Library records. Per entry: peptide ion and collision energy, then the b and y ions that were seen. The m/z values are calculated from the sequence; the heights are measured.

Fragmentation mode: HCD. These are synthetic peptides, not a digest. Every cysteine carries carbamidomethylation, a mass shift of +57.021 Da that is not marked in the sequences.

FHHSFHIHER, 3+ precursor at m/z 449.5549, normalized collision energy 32
mz = 175.119 int = 38 ann = y1;
mz = 221.114 int = 21 ann = y3²⁺;
mz = 277.656 int = 13 ann = y4²⁺;
mz = 285.135 int = 100 ann = b2;
mz = 304.162 int = 19 ann = y2;
mz = 346.185 int = 33 ann = y5²⁺;
mz = 397.180 int = 11 ann = b6²⁺;
mz = 419.720 int = 5 ann = y6²⁺;
mz = 422.194 int = 9 ann = b3;
mz = 441.220 int = 97 ann = y3;
mz = 463.236 int = 31 ann = y7²⁺;
mz = 509.226 int = 16 ann = b4;
mz = 531.765 int = 69 ann = y8²⁺;
mz = 554.305 int = 68 ann = y4;
mz = 600.294 int = 6 ann = y9²⁺;
mz = 656.294 int = 7 ann = b5;
mz = 691.363 int = 34 ann = y5;
mz = 793.353 int = 6 ann = b6;
mz = 838.432 int = 35 ann = y6;
mz = 906.437 int = 3 ann = b7;
mz = 925.464 int = 47 ann = y7

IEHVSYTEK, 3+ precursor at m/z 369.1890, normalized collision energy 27
mz = 147.113 int = 53 ann = y1;
mz = 189.105 int = 3 ann = y3²⁺;
mz = 190.600 int = 4 ann = b3²⁺;
mz = 240.134 int = 14 ann = b4²⁺;
mz = 243.134 int = 3 ann = b2;
mz = 270.637 int = 3 ann = y4²⁺;
mz = 276.155 int = 28 ann = y2;
mz = 283.650 int = 8 ann = b5²⁺;
mz = 377.203 int = 67 ann = y3;
mz = 380.193 int = 67 ann = b3;
mz = 432.217 int = 65 ann = y7²⁺;
mz = 496.738 int = 69 ann = y8²⁺;
mz = 540.266 int = 36 ann = y4;
mz = 566.293 int = 14 ann = b5;
mz = 627.298 int = 100 ann = y5;
mz = 726.367 int = 78 ann = y6;
mz = 729.357 int = 3 ann = b6

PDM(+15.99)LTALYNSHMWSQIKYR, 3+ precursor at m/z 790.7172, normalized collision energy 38
mz = 175.119 int = 45 ann = y1;
mz = 213.087 int = 70 ann = b2;
mz = 338.182 int = 20 ann = y2;
mz = 360.122 int = 77 ann = b3;
mz = 466.277 int = 22 ann = y3;
mz = 473.206 int = 13 ann = b4;
mz = 579.361 int = 6 ann = y4;
mz = 624.819 int = 4 ann = y9²⁺;
mz = 645.291 int = 5 ann = b6;
mz = 668.335 int = 12 ann = y10²⁺;
mz = 707.420 int = 13 ann = y5;
mz = 725.356 int = 15 ann = y11²⁺;
mz = 758.375 int = 5 ann = b7;
mz = 794.452 int = 52 ann = y6;
mz = 806.888 int = 12 ann = y12²⁺;
mz = 863.430 int = 11 ann = y13²⁺;
mz = 898.949 int = 6 ann = y14²⁺;
mz = 921.439 int = 4 ann = b8;
mz = 949.473 int = 10 ann = y15²⁺;
mz = 980.531 int = 100 ann = y7;
mz = 1006.015 int = 4 ann = y16²⁺;
mz = 1111.572 int = 68 ann = y8;
mz = 1248.631 int = 28 ann = y9;
mz = 1335.663 int = 16 ann = y10;
mz = 1449.706 int = 19 ann = y11;
mz = 1612.769 int = 5 ann = y12

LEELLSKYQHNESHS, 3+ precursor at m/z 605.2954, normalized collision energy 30
mz = 106.050 int = 3 ann = y1;
mz = 243.109 int = 14 ann = y2;
mz = 243.134 int = 89 ann = b2;
mz = 330.141 int = 11 ann = y3;
mz = 355.646 int = 5 ann = y6²⁺;
mz = 372.177 int = 41 ann = b3;
mz = 459.183 int = 5 ann = y4;
mz = 485.261 int = 13 ann = b4;
mz = 501.207 int = 5 ann = y8²⁺;
mz = 565.255 int = 15 ann = y9²⁺;
mz = 573.226 int = 13 ann = y5;
mz = 598.345 int = 2 ann = b5;
mz = 608.771 int = 43 ann = y10²⁺;
mz = 621.330 int = 2 ann = b10²⁺;
mz = 665.313 int = 65 ann = y11²⁺;
mz = 678.351 int = 2 ann = b11²⁺;
mz = 710.285 int = 17 ann = y6;
mz = 721.855 int = 43 ann = y12²⁺;
mz = 742.873 int = 8 ann = b12²⁺;
mz = 786.389 int = 100 ann = b13²⁺;
mz = 838.344 int = 6 ann = y7;
mz = 850.897 int = 42 ann = y14²⁺;
mz = 1001.407 int = 19 ann = y8;
mz = 1129.502 int = 5 ann = y9;
mz = 1216.534 int = 6 ann = y10;
mz = 1329.618 int = 5 ann = y11

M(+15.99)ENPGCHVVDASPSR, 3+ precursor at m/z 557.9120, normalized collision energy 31
mz = 175.119 int = 4 ann = y1;
mz = 223.622 int = 1 ann = y4²⁺;
mz = 277.085 int = 24 ann = b2;
mz = 359.204 int = 12 ann = y3;
mz = 391.128 int = 17 ann = b3;
mz = 421.650 int = 11 ann = b7²⁺;
mz = 446.236 int = 12 ann = y4;
mz = 471.184 int = 4 ann = b8²⁺;
mz = 484.251 int = 8 ann = y9²⁺;
mz = 517.273 int = 35 ann = y5;
mz = 564.267 int = 6 ann = y10²⁺;
mz = 578.232 int = 1 ann = b10²⁺;
mz = 592.777 int = 13 ann = y11²⁺;
mz = 632.300 int = 46 ann = y6;
mz = 641.304 int = 100 ann = y12²⁺;
mz = 698.325 int = 24 ann = y13²⁺;
mz = 705.233 int = 3 ann = b6;
mz = 731.368 int = 62 ann = y7;
mz = 762.847 int = 6 ann = y14²⁺;
mz = 830.437 int = 20 ann = y8;
mz = 842.292 int = 3 ann = b7;
mz = 967.496 int = 10 ann = y9;
mz = 1127.526 int = 3 ann = y10;
mz = 1184.548 int = 3 ann = y11

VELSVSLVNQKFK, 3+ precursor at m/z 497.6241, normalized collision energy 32
mz = 147.113 int = 19 ann = y1;
mz = 229.118 int = 94 ann = b2;
mz = 294.181 int = 16 ann = y2;
mz = 342.202 int = 5 ann = b3;
mz = 382.227 int = 5 ann = y6²⁺;
mz = 422.276 int = 15 ann = y3;
mz = 429.234 int = 2 ann = b4;
mz = 438.769 int = 5 ann = y7²⁺;
mz = 482.285 int = 43 ann = y8²⁺;
mz = 531.819 int = 29 ann = y9²⁺;
mz = 550.335 int = 11 ann = y4;
mz = 575.335 int = 41 ann = y10²⁺;
mz = 615.335 int = 2 ann = b6;
mz = 631.877 int = 38 ann = y11²⁺;
mz = 664.378 int = 60 ann = y5;
mz = 696.398 int = 15 ann = y12²⁺;
mz = 763.446 int = 67 ann = y6;
mz = 876.530 int = 34 ann = y7;
mz = 963.562 int = 100 ann = y8;
mz = 1062.631 int = 20 ann = y9;
mz = 1149.663 int = 22 ann = y10

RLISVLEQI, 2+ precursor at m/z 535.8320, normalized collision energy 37
mz = 132.102 int = 22 ann = y1;
mz = 260.160 int = 8 ann = y2;
mz = 270.192 int = 2 ann = b2;
mz = 383.277 int = 6 ann = b3;
mz = 470.309 int = 19 ann = b4;
mz = 569.377 int = 100 ann = b5;
mz = 682.461 int = 83 ann = b6;
mz = 811.504 int = 73 ann = b7;
mz = 939.562 int = 15 ann = b8

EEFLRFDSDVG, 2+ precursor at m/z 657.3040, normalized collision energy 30
mz = 175.108 int = 25 ann = y2;
mz = 259.092 int = 18 ann = b2;
mz = 406.161 int = 4 ann = b3;
mz = 570.254 int = 3 ann = b9²⁺;
mz = 675.346 int = 7 ann = b5;
mz = 795.363 int = 7 ann = y7;
mz = 822.414 int = 2 ann = b6;
mz = 908.447 int = 7 ann = y8;
mz = 937.441 int = 8 ann = b7;
mz = 1024.473 int = 3 ann = b8;
mz = 1055.516 int = 14 ann = y9;
mz = 1139.500 int = 100 ann = b9;
mz = 1184.558 int = 1 ann = y10

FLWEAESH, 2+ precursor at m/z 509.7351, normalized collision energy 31
mz = 156.077 int = 44 ann = y1;
mz = 243.109 int = 45 ann = y2;
mz = 261.160 int = 25 ann = b2;
mz = 372.151 int = 16 ann = y3;
mz = 443.188 int = 55 ann = y4;
mz = 572.231 int = 49 ann = y5;
mz = 758.310 int = 100 ann = y6;
mz = 871.394 int = 9 ann = y7

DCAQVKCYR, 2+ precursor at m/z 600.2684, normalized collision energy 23
mz = 175.119 int = 5 ann = y1;
mz = 276.065 int = 15 ann = b2;
mz = 338.182 int = 3 ann = y2;
mz = 347.102 int = 8 ann = b3;
mz = 427.221 int = 7 ann = y6²⁺;
mz = 462.740 int = 20 ann = y7²⁺;
mz = 475.161 int = 12 ann = b4;
mz = 498.213 int = 16 ann = y3;
mz = 542.755 int = 100 ann = y8²⁺;
mz = 574.229 int = 18 ann = b5;
mz = 626.308 int = 33 ann = y4;
mz = 725.376 int = 24 ann = y5;
mz = 853.435 int = 21 ann = y6;
mz = 862.355 int = 3 ann = b7;
mz = 924.472 int = 16 ann = y7

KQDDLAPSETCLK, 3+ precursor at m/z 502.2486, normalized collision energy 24
mz = 300.653 int = 1 ann = b5²⁺;
mz = 336.172 int = 3 ann = b6²⁺;
mz = 417.705 int = 100 ann = y7²⁺;
mz = 420.228 int = 1 ann = y3;
mz = 453.223 int = 3 ann = y8²⁺;
mz = 487.215 int = 10 ann = b4;
mz = 521.275 int = 5 ann = y4;
mz = 600.299 int = 42 ann = b5;
mz = 650.318 int = 7 ann = y5;
mz = 671.336 int = 46 ann = b6;
mz = 737.350 int = 17 ann = y6;
mz = 834.403 int = 42 ann = y7;
mz = 905.440 int = 1 ann = y8

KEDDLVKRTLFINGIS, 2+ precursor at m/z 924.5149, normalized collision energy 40
mz = 106.050 int = 21 ann = y1;
mz = 219.134 int = 50 ann = y2;
mz = 258.145 int = 86 ann = b2;
mz = 373.172 int = 100 ann = b3;
mz = 488.199 int = 71 ann = b4;
mz = 599.843 int = 64 ann = b10²⁺;
mz = 601.283 int = 57 ann = b5;
mz = 673.377 int = 71 ann = b11²⁺;
mz = 729.919 int = 43 ann = b12²⁺;
mz = 786.941 int = 29 ann = b13²⁺;
mz = 1148.679 int = 29 ann = y10;
mz = 1198.679 int = 36 ann = b10;
mz = 1247.747 int = 36 ann = y11;
mz = 1345.747 int = 29 ann = b11

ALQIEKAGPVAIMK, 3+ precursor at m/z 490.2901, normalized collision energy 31
mz = 147.113 int = 62 ann = y1;
mz = 185.128 int = 88 ann = b2;
mz = 278.153 int = 68 ann = y2;
mz = 313.187 int = 32 ann = b3;
mz = 329.701 int = 24 ann = y6²⁺;
mz = 358.212 int = 6 ann = y7²⁺;
mz = 391.237 int = 20 ann = y3;
mz = 426.271 int = 4 ann = b4;
mz = 457.778 int = 60 ann = y9²⁺;
mz = 462.274 int = 44 ann = y4;
mz = 522.299 int = 38 ann = y10²⁺;
mz = 555.314 int = 2 ann = b5;
mz = 561.343 int = 20 ann = y5;
mz = 578.842 int = 92 ann = y11²⁺;
mz = 642.871 int = 100 ann = y12²⁺;
mz = 658.396 int = 28 ann = y6;
mz = 683.409 int = 2 ann = b6;
mz = 699.413 int = 12 ann = y13²⁺;
mz = 715.417 int = 60 ann = y7;
mz = 786.454 int = 72 ann = y8;
mz = 811.467 int = 6 ann = b8;
mz = 914.549 int = 26 ann = y9;
mz = 1007.588 int = 6 ann = b10;
mz = 1043.592 int = 26 ann = y10

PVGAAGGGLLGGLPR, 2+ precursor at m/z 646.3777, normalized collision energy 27
mz = 197.128 int = 30 ann = b2;
mz = 254.150 int = 18 ann = b3;
mz = 272.172 int = 11 ann = y2;
mz = 325.187 int = 29 ann = b4;
mz = 385.256 int = 2 ann = y3;
mz = 396.224 int = 23 ann = b5;
mz = 442.277 int = 4 ann = y4;
mz = 453.246 int = 5 ann = b6;
mz = 499.299 int = 18 ann = y5;
mz = 510.267 int = 3 ann = b7;
mz = 548.317 int = 5 ann = y13²⁺;
mz = 567.289 int = 2 ann = b8;
mz = 597.851 int = 10 ann = y14²⁺;
mz = 612.383 int = 14 ann = y6;
mz = 680.373 int = 6 ann = b9;
mz = 725.467 int = 5 ann = y7;
mz = 782.488 int = 10 ann = y8;
mz = 793.457 int = 6 ann = b10;
mz = 839.510 int = 21 ann = y9;
mz = 896.531 int = 68 ann = y10;
mz = 967.568 int = 53 ann = y11;
mz = 1020.584 int = 5 ann = b13;
mz = 1038.605 int = 13 ann = y12;
mz = 1095.627 int = 100 ann = y13;
mz = 1194.695 int = 10 ann = y14